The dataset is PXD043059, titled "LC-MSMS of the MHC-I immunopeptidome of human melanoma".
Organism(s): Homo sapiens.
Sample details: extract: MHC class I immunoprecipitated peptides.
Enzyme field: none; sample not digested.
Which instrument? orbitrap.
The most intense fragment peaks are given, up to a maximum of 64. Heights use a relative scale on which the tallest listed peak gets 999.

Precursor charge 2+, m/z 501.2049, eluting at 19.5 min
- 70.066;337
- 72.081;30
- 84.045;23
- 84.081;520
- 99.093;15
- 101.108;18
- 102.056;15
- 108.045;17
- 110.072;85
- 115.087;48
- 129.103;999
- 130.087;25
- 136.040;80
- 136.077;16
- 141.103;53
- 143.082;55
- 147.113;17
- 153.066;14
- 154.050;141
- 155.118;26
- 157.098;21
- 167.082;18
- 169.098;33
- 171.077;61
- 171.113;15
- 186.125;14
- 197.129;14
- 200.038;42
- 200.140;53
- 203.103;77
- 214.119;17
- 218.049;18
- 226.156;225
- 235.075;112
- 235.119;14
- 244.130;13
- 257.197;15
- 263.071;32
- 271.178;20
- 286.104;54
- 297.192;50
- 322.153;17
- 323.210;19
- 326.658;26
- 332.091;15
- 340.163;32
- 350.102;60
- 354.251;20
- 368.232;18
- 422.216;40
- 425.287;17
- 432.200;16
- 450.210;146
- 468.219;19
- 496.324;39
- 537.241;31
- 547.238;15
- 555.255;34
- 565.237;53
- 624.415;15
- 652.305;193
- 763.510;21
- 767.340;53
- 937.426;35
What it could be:
1. SM(ox)DPSGAHPS | almost certain, 99%
Modified residues: oxidation on M2
Formula: C39H60N12O17S
Monoisotopic mass: 1000.3920 Da
Precursor error: +3.2 ppm
Bond coverage: 6 of 9
Protein: KH domain-containing, RNA-binding, signal transduction-associated protein 1 (KHDRBS1, Q07666)
Annotation: 203.103 (y2); 340.163 (y3); 468.219 (y5); 555.255 (y6); 652.305 (y7); 326.658 (y7++); 767.340 (y8); 235.075 (b2); 350.102 (b3); 322.153 (y3-H2O); 450.210 (y5-H2O); 537.241 (y6-H2O); 171.077 (b2-CH4SO); 286.104 (b3-CH4SO); 332.091 (b3-H2O); 70.066 (immonium P); 110.072 (immonium H)